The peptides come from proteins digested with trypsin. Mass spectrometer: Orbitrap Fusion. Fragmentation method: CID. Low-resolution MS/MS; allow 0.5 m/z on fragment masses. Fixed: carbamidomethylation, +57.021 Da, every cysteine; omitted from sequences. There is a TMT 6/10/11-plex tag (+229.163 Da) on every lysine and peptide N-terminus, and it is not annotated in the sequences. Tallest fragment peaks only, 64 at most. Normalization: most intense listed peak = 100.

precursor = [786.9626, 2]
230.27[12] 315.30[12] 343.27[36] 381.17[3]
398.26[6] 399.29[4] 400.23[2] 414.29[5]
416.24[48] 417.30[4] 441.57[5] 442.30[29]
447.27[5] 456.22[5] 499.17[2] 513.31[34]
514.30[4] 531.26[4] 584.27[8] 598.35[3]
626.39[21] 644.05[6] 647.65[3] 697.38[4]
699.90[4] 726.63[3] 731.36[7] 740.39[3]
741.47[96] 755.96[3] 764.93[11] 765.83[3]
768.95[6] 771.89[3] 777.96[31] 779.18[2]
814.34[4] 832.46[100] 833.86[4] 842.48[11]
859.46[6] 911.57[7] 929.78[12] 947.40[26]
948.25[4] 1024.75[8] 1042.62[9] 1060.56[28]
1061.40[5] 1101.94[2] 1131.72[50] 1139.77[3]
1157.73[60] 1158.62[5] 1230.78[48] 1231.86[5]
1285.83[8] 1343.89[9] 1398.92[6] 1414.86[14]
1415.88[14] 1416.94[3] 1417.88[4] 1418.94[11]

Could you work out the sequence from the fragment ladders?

Since the precursor at m/z 786.9626 has charge 2+, its neutral mass is 1571.911 Da.

y ions in order from the C-terminus, measured from water plus a proton (19.018):
y 416.24: +397.22 = an unread stretch
y 531.26: +115.02 = D
y 731.36: +200.10 = perhaps A + E, or L/I + S, or T + V (order unknown)
y 832.46: +101.10 = T
y 947.40: +114.94 = D
y 1060.56: +113.16 = L/I
y 1131.72: +71.16 = A
y 1230.78: +99.06 = V
Last y -> MH+ (whole peptide): 342.14 = L/I with the terminal +229.16

b ions read from the N-terminal end; the starting point is a proton (1.007):
b1 343.27: +342.26 = L/I with the terminal +229.16
b2 442.30: +99.03 = V
b3 513.31: +71.01 = A
b4 626.39: +113.08 = L/I
b5 741.47: +115.08 = D
b6 842.48: +101.01 = T
b8 1042.62: +200.14 = perhaps A + E, or L/I + S, or T + V (order unknown)
b9 1157.73: +115.11 = D
b10 1285.83: +128.10 = Q
b11 1398.92: +113.09 = L/I
Difference between MH+ less water and the last b ion: 155.99 = R

Partial sequence: LVALDT<200.14>DQLR. Any L could be I.

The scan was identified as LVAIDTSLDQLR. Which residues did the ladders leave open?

200.14: SL, 200.116 by calculation
Calculated mass 1571.909 Da; observed 1571.911 Da.

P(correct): 99%
Matched peaks:
m/z 832.46: y7
m/z 741.47: b5
m/z 1157.73: b9
m/z 1131.72: y10
m/z 416.24: y3
m/z 1230.78: y11
m/z 343.27: b1
m/z 513.31: b3
m/z 777.96: precursor-H2O^2
m/z 442.30: b2
m/z 1060.56: y9
m/z 947.40: y8
m/z 626.39: b4
m/z 315.30: a1
m/z 842.48: b6
m/z 1042.62: b8
m/z 1285.83: b10
m/z 1024.75: b8-H2O
m/z 911.57: b7-H2O
m/z 731.36: y6
m/z 398.26: y3-H2O
m/z 1398.92: b11
m/z 1158.62: b9 isotope
m/z 414.29: a2
m/z 1061.40: y9 isotope
m/z 1231.86: y11 isotope
m/z 948.25: y8 isotope
m/z 531.26: y4
m/z 814.34: y7-H2O
m/z 417.30: y3 isotope
m/z 1139.77: b9-H2O
m/z 598.35: a4